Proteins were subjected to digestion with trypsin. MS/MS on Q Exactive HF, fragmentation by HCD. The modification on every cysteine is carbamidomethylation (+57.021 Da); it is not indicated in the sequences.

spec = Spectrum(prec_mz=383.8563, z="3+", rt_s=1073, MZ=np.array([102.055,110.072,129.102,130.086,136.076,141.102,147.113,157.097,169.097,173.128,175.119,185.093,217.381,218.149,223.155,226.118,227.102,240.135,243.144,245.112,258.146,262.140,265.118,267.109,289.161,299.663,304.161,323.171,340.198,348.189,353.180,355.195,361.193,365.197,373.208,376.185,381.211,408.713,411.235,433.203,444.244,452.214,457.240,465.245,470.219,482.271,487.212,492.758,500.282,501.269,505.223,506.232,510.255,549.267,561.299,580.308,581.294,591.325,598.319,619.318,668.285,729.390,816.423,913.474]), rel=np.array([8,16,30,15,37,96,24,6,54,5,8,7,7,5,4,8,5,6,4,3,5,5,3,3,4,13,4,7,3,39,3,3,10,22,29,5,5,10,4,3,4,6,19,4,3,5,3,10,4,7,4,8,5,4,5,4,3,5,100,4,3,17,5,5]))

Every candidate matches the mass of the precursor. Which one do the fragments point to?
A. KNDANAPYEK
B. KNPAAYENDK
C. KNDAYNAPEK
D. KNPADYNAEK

Option B.

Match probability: 99%
Fragment annotation: 147.113 -> y1 +K, 262.140 -> y2 +D, 376.185 -> y3 +N, 505.223 -> y4 +E, 668.285 -> y5 +Y, 243.144 -> b2 +KN, 340.198 -> b3 +P, 411.235 -> b4 +A, 482.271 -> b5 +A, 323.171 -> b6++ +Y, 129.102 -> y1-H2O, 130.086 -> y1-NH3, 245.112 -> y2-NH3, 487.212 -> y4-H2O, 226.118 -> b2-NH3, 465.245 -> b5-NH3, 102.055 -> immonium E, 136.076 -> immonium Y